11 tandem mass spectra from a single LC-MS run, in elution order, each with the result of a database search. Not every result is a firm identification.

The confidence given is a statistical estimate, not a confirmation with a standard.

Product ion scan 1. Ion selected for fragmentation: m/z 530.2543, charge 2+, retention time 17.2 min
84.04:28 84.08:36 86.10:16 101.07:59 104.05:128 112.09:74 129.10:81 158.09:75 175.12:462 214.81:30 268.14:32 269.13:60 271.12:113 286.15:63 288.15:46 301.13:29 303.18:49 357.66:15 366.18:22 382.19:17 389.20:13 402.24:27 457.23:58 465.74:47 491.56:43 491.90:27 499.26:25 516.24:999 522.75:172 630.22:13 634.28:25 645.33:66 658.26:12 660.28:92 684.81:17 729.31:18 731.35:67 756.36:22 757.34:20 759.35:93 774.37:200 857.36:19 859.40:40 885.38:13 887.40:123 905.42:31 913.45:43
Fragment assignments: imm. E-H2O (84.04), imm. Q (101.07), imm. M (104.05), imm. R-NH3 (112.09), y1-NH3 (158.09), y1 (175.12), y2-NH3 (286.15), y2 (303.18), y3 (402.24), y4-NH3 (499.26), y5 (645.33), b5 (658.26), y6 (756.36), b6 (757.34), b7 (885.38)
Matches:
1. M(ox)RE(-h2o)ENVQR (60%)
Measured neutral mass: 1058.494 Da

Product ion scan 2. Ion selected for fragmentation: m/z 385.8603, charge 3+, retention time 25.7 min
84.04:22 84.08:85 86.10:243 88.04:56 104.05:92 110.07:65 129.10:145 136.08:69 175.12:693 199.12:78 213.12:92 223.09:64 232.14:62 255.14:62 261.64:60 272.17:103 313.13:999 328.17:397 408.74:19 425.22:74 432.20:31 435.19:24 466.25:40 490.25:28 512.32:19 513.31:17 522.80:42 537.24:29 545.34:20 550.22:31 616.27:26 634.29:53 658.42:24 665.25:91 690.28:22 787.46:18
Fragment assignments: y1 (175.12), b4^2+ (213.12), y2 (232.14), b5^2+ (261.64), b3 (328.17), b4 (425.22), y3-H2O (432.20), y4 (537.24), y5 (634.29)
Matches:
1. NRGPPPSW(diox)GR (90%)
Calculated mass: 1154.5581 Da
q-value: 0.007
Protein match: Serine/arginine-rich splicing factor 3 (Srsf3, P84104)
Measured neutral mass: 1154.559 Da
Residues the ladder does not order: N1-G3, S7-W8

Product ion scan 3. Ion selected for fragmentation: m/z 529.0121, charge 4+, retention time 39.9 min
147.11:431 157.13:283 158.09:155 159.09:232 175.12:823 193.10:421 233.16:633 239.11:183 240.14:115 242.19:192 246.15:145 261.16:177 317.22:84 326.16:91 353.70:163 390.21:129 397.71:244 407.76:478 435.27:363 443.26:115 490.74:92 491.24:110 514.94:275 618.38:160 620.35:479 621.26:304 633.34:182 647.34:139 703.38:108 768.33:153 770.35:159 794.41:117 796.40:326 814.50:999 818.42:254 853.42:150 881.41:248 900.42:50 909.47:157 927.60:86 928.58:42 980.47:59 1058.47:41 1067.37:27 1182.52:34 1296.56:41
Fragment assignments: y1 (147.11), a2 (233.16), b2 (261.16), y6^2+ (397.71), y8^2+ (490.74), y8^2+ M+1 (491.24), y5 (647.34), y13^2+ (770.35), y6 (794.41), y8 (980.47), y10 (1182.52), y11 (1296.56)
Matches:
1. FLALQDKNSDADFKENEK picked at isotope +1 (99%)
Calculated mass: 2111.0171 Da
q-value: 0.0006
Protein match: E3 SUMO-protein ligase NSE2 (Nsmce2, Q91VT1)
Measured neutral mass: 2112.019 Da (M+1 peak)
Residues the ladder does not order: F1-L2, A3-Q5, D6-K7, S9-D10, A11-D12, K14-E17

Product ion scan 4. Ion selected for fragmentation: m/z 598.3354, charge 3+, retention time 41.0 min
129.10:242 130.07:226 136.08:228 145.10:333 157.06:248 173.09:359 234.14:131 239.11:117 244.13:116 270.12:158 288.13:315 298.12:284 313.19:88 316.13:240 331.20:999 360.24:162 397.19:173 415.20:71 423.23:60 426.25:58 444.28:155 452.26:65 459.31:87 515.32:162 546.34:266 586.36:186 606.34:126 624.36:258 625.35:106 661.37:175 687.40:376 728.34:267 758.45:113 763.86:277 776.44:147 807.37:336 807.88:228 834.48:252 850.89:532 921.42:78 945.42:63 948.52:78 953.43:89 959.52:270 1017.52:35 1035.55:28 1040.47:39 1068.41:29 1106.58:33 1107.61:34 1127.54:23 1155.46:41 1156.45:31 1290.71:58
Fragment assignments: nothing assigned
Matches: no confident match
Measured neutral mass: 1791.984 Da

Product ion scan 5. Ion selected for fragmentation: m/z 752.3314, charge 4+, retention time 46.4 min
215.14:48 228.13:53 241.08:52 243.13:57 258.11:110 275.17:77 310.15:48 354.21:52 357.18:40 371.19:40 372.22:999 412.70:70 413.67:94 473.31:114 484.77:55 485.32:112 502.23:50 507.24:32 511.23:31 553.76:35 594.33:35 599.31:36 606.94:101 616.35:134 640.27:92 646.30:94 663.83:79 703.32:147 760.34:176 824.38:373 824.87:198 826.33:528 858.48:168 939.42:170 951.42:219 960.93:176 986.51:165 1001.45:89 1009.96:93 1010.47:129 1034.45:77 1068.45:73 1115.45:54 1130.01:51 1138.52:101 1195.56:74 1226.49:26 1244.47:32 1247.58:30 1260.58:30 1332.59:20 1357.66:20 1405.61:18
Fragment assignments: b3 (310.15), y7^2+ (412.70), b8^2+ (413.67), y4 (473.31), y9-H3PO4^2+ (484.77), b5 (511.23), b6 (640.27), y7 (824.38), b8 (826.33), b9 (939.42), y16-H2O^2+ (960.93), y17^2+ (1034.45), b10 (1068.45), y10 (1195.56)
Matches:
1. TAHNSEADLEESFNEHELEPSS(ph)PKTK (80%)
2. TAHNSEADLEESFNEHELEPS(ph)SPKTK (10%)
The doubt is over which residue is modified.
Protein match: PHD finger protein 6 (Phf6, Q9D4J7)
Measured neutral mass: 3005.296 Da

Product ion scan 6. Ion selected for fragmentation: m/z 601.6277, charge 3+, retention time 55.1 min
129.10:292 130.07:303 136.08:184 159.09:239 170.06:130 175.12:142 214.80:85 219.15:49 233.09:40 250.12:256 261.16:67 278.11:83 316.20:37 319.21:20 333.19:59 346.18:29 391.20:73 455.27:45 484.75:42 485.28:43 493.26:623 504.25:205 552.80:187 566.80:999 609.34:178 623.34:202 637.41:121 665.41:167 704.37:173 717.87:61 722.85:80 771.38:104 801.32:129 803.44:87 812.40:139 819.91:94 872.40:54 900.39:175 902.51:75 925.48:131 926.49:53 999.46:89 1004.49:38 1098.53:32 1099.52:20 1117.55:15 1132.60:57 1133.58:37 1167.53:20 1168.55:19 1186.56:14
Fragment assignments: y1 (175.12), y3 (346.18), y5 (504.25), y7 (704.37), b7 (801.32), y8 (803.44), a8 (872.40), b8 (900.39), y9 (902.51), b9 (999.46), b10 (1098.53), b11-H2O (1167.53), b11-NH3 (1168.55)
Matches:
1. RDPEDMGVVVSLGTGNR picked at isotope +1 (85%)
Calculated mass: 1800.8788 Da
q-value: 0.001
Protein match: Double-stranded RNA-specific adenosine deaminase (Adar, Q99MU3)
Measured neutral mass: 1801.861 Da (M+1 peak)
Residues the ladder does not order: R1-G7, S11-L12, G13-T14, G15-N16

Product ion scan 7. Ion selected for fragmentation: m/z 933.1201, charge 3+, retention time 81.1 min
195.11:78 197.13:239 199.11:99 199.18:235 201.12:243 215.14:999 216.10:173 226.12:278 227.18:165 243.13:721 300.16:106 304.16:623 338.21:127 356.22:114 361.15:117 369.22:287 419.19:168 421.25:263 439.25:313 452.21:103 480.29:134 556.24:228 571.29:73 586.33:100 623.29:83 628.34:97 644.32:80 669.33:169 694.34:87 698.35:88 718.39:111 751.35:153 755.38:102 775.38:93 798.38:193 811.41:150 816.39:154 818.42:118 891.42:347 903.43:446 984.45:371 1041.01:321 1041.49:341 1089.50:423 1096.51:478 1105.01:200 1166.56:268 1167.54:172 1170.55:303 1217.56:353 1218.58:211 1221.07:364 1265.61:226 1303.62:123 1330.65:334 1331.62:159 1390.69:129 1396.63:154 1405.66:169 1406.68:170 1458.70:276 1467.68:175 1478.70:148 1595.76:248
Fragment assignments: int(LL-CO) (199.18), a2 (215.14), int(LL) (227.18), b2 (243.13), int(LAD) (300.16), y2 (304.16), b3-H2O (338.21), b3 (356.22), int(TMQ) (361.15), y3 (419.19), b4-H2O (439.25), y4 (556.24), y5 (669.33), b6-H2O (698.35), y13^2+ (798.38), y6 (816.39), y14^2+ (891.42), y7 (903.43), y16^2+ (984.45), y17^2+ (1041.01), y9 (1089.50), y18-NH3^2+ (1096.51), y18^2+ (1105.01), y19^2+ (1170.55), y10 (1217.56), y20^2+ (1221.07), y11 (1330.65), y12 (1458.70), y13 (1595.76)
Matches:
1. ELLTMQLADWHQLQADSFIHDER picked at isotope +1 (99%)
Calculated mass: 2795.3337 Da
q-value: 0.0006
Protein match: Nuclear pore complex protein Nup98-Nup96 (Nup98, Q6PFD9)
Measured neutral mass: 2796.338 Da (M+1 peak)
Residues the ladder does not order: E1-L2, A8-D9, A15-D16, E22-R23

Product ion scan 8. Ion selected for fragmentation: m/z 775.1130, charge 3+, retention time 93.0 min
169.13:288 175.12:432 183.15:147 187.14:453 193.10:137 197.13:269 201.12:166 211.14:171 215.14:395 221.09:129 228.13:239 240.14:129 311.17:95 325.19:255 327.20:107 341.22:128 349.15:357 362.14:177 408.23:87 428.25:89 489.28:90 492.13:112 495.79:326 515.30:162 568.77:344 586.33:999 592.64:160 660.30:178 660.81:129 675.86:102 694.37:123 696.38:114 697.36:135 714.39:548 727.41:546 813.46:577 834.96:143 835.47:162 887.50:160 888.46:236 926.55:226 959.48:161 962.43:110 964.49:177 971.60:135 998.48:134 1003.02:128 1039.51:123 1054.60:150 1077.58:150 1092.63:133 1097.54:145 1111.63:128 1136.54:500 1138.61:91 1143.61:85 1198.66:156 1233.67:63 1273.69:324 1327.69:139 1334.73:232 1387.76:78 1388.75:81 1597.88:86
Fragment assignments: y1 (175.12), a2 (187.14), b2-H2O (197.13), b2 (215.14), int(NPV) (311.17), int(PLN) (325.19), int(LVN) (327.20), int(NLL) (341.22), b4 (428.25), y13^2+ (694.37), y16^2+ (834.96), y9 (964.49), y20^2+ (1054.60), y10 (1077.58), y12 (1273.69), y13 (1387.76), y13 M+1 (1388.75), y15 (1597.88)
Matches:
1. TLVNLLAPLNPVLSTAALDCKR picked at isotope +1 (90%)
Calculated mass: 2321.3141 Da
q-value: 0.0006
Protein match: Large ribosomal subunit protein mL65 (Mrps30, Q9D0G0)
Measured neutral mass: 2322.317 Da (M+1 peak)
Residues the ladder does not order: T1-L2, V3-N4, P8-L9, P11-V12, S14-K21

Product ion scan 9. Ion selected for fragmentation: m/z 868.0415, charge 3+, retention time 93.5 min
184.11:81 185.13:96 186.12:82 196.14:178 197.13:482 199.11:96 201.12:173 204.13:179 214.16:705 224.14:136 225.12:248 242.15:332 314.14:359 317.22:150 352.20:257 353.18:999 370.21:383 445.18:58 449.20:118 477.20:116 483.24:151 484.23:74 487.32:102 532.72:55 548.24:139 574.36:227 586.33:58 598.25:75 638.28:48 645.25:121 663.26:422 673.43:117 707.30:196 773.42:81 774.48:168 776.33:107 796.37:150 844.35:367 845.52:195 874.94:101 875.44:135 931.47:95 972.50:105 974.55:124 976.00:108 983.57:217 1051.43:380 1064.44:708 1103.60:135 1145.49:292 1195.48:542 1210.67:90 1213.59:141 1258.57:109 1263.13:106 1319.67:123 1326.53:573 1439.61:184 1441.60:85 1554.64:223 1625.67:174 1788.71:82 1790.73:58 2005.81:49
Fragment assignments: nothing assigned
Matches: no reliable match
Measured neutral mass: 2601.103 Da

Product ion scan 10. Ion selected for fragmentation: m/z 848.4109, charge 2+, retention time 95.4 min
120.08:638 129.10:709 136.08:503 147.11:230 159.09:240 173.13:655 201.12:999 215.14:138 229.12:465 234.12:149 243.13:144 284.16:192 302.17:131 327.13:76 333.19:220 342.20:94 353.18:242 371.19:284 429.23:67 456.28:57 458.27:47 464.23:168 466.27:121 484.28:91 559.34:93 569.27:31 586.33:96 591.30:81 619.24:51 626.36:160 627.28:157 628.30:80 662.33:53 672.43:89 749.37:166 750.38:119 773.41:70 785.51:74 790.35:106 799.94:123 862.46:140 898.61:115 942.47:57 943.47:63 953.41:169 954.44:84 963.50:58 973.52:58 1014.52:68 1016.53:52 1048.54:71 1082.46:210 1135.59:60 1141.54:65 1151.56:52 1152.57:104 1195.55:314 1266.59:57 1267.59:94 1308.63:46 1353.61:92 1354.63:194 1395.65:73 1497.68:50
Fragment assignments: y1-H2O (129.10), y1 (147.11), a2 (201.12), b2 (229.12), b3 (342.20), b4 (429.23), y5 (591.30), y6 (662.33), y7 (749.37), y8 (862.46), y10 (1048.54), y11 (1151.56), y11 M+1 (1152.57), y12 (1266.59), y12 M+1 (1267.59), y13 (1353.61), y13 M+1 (1354.63)
Matches:
1. DLLSDCSVISASLEDK picked at isotope +1 (99%)
Calculated mass: 1693.8080 Da
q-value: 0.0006
Protein match: Kinesin-like protein KIF20A (Kif20a, P97329)
Measured neutral mass: 1694.807 Da (M+1 peak)
Residues the ladder does not order: D1-L2, S7-V8, S12-D15

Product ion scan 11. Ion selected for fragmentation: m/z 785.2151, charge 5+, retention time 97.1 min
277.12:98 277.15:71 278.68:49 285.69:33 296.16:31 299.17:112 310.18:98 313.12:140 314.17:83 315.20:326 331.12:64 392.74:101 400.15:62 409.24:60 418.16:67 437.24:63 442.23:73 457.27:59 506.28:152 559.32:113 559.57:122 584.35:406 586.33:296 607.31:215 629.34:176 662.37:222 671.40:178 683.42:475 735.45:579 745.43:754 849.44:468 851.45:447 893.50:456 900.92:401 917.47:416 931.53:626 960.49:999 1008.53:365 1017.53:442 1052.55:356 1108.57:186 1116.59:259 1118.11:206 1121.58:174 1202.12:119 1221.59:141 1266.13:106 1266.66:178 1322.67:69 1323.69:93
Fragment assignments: int(IEA-H2O) (296.16), int(AVQ) (299.17), int(IEA) (314.17), b8^2+ (392.74), b9-H2O^2+ (457.27), b6 (584.35), b12-H2O^2+ (629.34), b7 (683.42), y14^2+ (851.45), b9 (931.53), y16^2+ (960.49), y17-NH3^2+ (1008.53), y18^2+ (1052.55), y19^2+ (1116.59), b25-H2O^2+ (1323.69)
Matches:
1. SRGIGIVTFEQSIEAVQAISMFNGQLLFDRPMHVK picked at isotope +3 (90%)
Calculated mass: 3918.0284 Da
Protein match: Heterogeneous nuclear ribonucleoprotein M (Hnrnpm, Q9D0E1)
Measured neutral mass: 3921.039 Da (M+3 peak)
Residues the ladder does not order: S1-I6, E10-V16, A18-I19, S20-M21, F22-K35

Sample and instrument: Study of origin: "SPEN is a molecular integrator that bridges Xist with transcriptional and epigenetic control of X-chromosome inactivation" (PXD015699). The specimen is from Mus musculus. Sample details: material: nuclear extract; extract: GFP-trap immunoprecipitate. Enzyme used for proteolysis: trypsin. Instrument: Q Exactive HF-X, HCD.